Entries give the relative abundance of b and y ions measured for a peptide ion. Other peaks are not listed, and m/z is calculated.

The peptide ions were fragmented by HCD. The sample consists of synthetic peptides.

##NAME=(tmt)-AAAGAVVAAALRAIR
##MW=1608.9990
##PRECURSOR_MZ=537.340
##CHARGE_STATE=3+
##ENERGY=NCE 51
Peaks
175.119 / 76 "y1"
288.203 / 7 "y2"
301.207 / 35 "b1"
314.716 / 2 "y5^2"
350.235 / 2 "y6^2"
359.240 / 17 "y3"
372.244 / 33 "b2"
385.753 / 3 "y7^2"
421.272 / 4 "y8^2"
443.282 / 26 "b3"
470.806 / 3 "y9^2"
500.303 / 93 "b4"
515.341 / 1 "y4"
520.340 / 2 "y10^2"
571.340 / 100 "b5"
584.370 / 1 "y12^2"
619.888 / 1 "y13^2"
626.390 / 2 "b12^2"
655.407 / 1 "y14^2"
670.409 / 32 "b6"
699.462 / 1 "y6"
769.477 / 4 "b7"
770.500 / 4 "y7"
840.514 / 2 "b8"
841.537 / 4 "y8"
940.605 / 3 "y9"
1039.673 / 1 "y10"

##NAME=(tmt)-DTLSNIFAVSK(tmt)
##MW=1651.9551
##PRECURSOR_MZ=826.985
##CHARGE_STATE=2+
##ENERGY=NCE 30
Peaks
345.197 / 50 "b1"
376.276 / 50 "y1"
446.245 / 34 "b2"
463.308 / 97 "y2"
559.329 / 43 "b3"
562.376 / 44 "y3"
633.413 / 57 "y4"
646.361 / 28 "b4"
760.404 / 55 "b5"
780.482 / 100 "y5"
873.488 / 78 "b6"
893.566 / 23 "y6"
1007.609 / 21 "y7"
1020.556 / 40 "b7"
1091.593 / 36 "b8"
1094.641 / 41 "y8"
1190.662 / 53 "b9"
1207.725 / 16 "y9"
1277.694 / 14 "b10"
1308.772 / 22 "y10"

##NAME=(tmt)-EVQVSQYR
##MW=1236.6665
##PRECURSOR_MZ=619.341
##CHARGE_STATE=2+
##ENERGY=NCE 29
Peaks
175.119 / 100 "y1"
338.182 / 14 "y2"
359.213 / 99 "b1"
458.281 / 48 "b2"
466.241 / 6 "y3"
553.273 / 27 "y4"
586.340 / 80 "b3"
652.341 / 37 "y5"
685.408 / 80 "b4"
772.440 / 50 "b5"
780.400 / 56 "y6"
879.468 / 96 "y7"
900.499 / 97 "b6"
1063.562 / 63 "b7"

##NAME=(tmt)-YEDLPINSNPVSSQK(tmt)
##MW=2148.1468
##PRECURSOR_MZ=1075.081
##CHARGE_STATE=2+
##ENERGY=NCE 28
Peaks
376.276 / 2 "y1"
393.234 / 1 "b1"
522.276 / 1 "b2"
591.366 / 1 "y3"
637.303 / 9 "b3"
678.398 / 2 "y4"
750.387 / 6 "b4"
874.520 / 3 "y6"
960.524 / 1 "b6"
1075.594 / 100 "y8"
1399.774 / 2 "y11"

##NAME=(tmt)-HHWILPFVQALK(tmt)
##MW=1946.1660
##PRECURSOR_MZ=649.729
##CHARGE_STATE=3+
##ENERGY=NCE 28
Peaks
245.184 / 3 "y2^2"
252.648 / 2 "b2^2"
344.731 / 7 "y4^2"
345.687 / 60 "b3^2"
367.229 / 7 "b1"
376.276 / 55 "y1"
394.266 / 4 "y5^2"
402.229 / 87 "b4^2"
458.771 / 100 "b5^2"
489.360 / 74 "y2"
504.288 / 26 "b2"
507.298 / 24 "b6^2"
516.326 / 74 "y7^2"
560.397 / 83 "y3"
572.868 / 19 "y8^2"
580.832 / 54 "b7^2"
630.366 / 36 "b8^2"
688.456 / 83 "y4"
690.367 / 14 "b3"
694.395 / 41 "b9^2"
729.914 / 30 "b10^2"
786.456 / 3 "b11^2"
787.524 / 28 "y5"
803.451 / 37 "b4"
916.535 / 84 "b5"
934.592 / 9 "y6"
1031.645 / 48 "y7"
1144.729 / 6 "y8"
1160.657 / 6 "b7"
1259.725 / 7 "b8"

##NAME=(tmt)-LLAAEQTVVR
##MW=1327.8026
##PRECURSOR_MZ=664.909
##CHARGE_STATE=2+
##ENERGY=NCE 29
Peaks
175.119 / 49 "y1"
274.187 / 4 "y2"
343.254 / 71 "b1"
456.338 / 47 "b2"
527.375 / 28 "b3"
598.413 / 15 "b4"
602.362 / 34 "y5"
727.455 / 43 "b5"
731.405 / 14 "y6"
802.442 / 36 "y7"
855.514 / 15 "b6"
873.479 / 61 "y8"
956.561 / 21 "b7"
986.563 / 100 "y9"
1055.630 / 25 "b8"
1154.698 / 31 "b9"

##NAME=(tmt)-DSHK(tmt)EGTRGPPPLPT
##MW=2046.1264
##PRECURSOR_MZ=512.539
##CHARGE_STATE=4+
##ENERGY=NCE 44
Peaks
120.066 / 3 "y1"
217.118 / 100 "y2"
285.148 / 7 "b3^2"
309.520 / 4 "b4^3"
345.197 / 31 "b1"
352.534 / 4 "b5^3"
371.542 / 2 "b6^3"
432.229 / 7 "b2"
457.258 / 9 "b8^3"
463.777 / 8 "b4^2"
476.265 / 16 "b9^3"
508.616 / 39 "b10^3"
528.298 / 7 "b5^2"
540.967 / 79 "b11^3"
556.809 / 4 "b6^2"
568.319 / 3 "y14^3"
569.288 / 4 "b3"
573.318 / 35 "b12^3"
607.333 / 6 "b7^2"
611.012 / 2 "b13^3"
678.382 / 2 "y7"
685.383 / 4 "b8^2"